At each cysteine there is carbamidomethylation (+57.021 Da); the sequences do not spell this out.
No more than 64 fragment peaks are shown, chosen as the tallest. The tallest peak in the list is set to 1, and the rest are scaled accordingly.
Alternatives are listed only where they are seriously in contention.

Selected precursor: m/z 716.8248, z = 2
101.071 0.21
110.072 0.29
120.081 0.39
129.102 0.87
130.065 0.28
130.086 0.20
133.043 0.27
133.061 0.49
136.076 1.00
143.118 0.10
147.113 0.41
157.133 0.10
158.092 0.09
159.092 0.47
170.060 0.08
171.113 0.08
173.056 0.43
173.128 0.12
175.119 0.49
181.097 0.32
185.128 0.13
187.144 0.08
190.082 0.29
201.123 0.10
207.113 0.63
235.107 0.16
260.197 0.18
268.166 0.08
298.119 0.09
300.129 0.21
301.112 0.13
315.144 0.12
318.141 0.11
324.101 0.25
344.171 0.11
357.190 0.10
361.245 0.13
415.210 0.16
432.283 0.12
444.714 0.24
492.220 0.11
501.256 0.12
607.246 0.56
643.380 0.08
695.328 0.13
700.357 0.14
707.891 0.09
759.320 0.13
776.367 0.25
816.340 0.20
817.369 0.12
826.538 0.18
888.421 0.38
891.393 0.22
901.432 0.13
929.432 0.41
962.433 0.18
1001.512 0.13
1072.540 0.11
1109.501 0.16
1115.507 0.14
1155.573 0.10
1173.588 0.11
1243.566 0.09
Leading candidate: AYCNLHGLWQGN
Reliability: firm
Elemental formula: C63H89N19O18S | Precursor mass error: -0.2 ppm | Intensity explained: 41% | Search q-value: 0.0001 | Measured neutral mass: 1431.635 Da | Order taken from the database: A1-Y2, C3-H6
Assignments: y1 (133.061); y2 (190.082); y3 (318.141); b2 (235.107); b6 (759.320); b7 (816.340); b8 (929.432); b9 (1115.507); b10 (1243.566); y2-NH3 (173.056); y3-H2O (300.129); y3-NH3 (301.112); a2 (207.113); a8 (901.432); internal GLW (357.190); imm(Q) (101.071); imm(H) (110.072); imm(C(cam)) (133.043); imm(Y) (136.076); imm(W) (159.092)
Likely interfering peptide: GRYDDPIAIATLK [z=2] - y1 (147.113); y2 (260.197); y3 (361.245); y4 (432.283); b4 (492.220); b5 (607.246); y8 (826.538); b8 (888.421); b10 (1072.540); b11 (1173.588)

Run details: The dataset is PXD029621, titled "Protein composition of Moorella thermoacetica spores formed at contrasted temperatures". Organism(s): Moorella thermoacetica ATCC 39073. Recorded for this sample: strain: ATCC 39073; material: spores; treatment: sporulation at 55 °C; medium: meat liver agar; extract: total spore protein extract. Cleavage enzyme: trypsin. Acquired on Exactive Plus with HCD.